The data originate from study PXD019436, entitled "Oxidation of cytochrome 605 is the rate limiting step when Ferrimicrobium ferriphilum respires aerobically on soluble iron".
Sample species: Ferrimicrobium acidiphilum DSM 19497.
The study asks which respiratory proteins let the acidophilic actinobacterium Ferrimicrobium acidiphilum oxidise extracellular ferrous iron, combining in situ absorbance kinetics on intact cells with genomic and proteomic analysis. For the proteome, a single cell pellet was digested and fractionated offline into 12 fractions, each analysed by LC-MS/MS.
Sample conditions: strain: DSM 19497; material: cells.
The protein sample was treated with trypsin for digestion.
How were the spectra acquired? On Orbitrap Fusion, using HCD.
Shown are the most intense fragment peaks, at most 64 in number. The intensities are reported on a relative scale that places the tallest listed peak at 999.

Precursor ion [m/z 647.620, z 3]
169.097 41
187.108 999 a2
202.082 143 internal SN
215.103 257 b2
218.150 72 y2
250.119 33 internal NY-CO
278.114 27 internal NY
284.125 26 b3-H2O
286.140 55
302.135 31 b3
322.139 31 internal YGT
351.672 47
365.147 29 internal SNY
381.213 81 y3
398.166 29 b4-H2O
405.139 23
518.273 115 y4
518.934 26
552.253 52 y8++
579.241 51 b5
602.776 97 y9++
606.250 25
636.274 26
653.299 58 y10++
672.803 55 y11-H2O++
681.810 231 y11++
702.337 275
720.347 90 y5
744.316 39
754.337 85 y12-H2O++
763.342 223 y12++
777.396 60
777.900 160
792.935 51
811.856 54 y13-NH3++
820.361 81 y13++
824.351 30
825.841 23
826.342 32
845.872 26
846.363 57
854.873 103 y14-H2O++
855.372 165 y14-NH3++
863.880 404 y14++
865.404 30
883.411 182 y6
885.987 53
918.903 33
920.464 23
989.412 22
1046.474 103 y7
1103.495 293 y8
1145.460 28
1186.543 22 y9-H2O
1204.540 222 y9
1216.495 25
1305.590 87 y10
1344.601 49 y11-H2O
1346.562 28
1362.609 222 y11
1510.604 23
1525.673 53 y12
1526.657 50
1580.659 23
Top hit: DVSNYGTTGYYW(+15.99)HYAK
ID confidence: highly likely
Modified residues: oxidation on W12; Bonds covered: 13 of 15; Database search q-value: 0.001; Protein match: Heme-binding protein A (hbpA, A0A0D8FTQ9); Species: Ferrimicrobium acidiphilum